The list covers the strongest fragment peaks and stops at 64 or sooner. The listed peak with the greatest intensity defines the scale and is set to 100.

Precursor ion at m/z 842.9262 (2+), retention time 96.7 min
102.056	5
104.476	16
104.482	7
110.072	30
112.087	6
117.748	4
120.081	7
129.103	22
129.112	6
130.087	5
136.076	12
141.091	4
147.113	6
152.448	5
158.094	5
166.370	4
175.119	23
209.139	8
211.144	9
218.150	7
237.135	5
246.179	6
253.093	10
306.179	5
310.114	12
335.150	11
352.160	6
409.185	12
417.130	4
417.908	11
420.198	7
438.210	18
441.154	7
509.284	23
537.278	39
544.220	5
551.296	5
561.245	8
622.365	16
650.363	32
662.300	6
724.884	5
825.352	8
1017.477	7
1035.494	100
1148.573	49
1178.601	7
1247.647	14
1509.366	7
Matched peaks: imm(E) at 102.056; imm(H) at 110.072; imm(R-NH3) at 112.087; imm(R) at 129.112; imm(Y) at 136.076; y1-NH3+ at 158.094; y1+ at 175.119; internal HV-CO at 209.139; internal IP at 211.144; internal HV at 237.135; internal DH at 253.093; internal GDH at 310.114; y2+ at 335.150; internal DHV at 352.160; internal GDHV at 409.185; b4-H2O+ at 420.198; b4+ at 438.210; a5+ at 509.284; b5+ at 537.278; y4-NH3+ at 544.220; y4+ at 561.245; a6+ at 622.365; b6+ at 650.363; y6+ at 825.352; y8-H2O+ at 1017.477; y8+ at 1035.494; y9+ at 1148.573; y10+ at 1247.647
Sequence: KGDHVIPLYTPEC[Carbamidomethyl]R (prob. 99%)
Theoretical neutral mass: 1683.8403 Da | Neutral mass: 1683.838 Da | Residues whose order the peaks leave open: K1-H4, P7-L8, Y9-T10, P11-E12

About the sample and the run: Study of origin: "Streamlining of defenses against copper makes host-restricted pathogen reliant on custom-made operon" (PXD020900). The sample originates from Bordetella bronchiseptica. Recorded for this sample: material: cells; medium: Stainer-Scholte medium. The protease used was trypsin. Spectra were acquired on Q Exactive.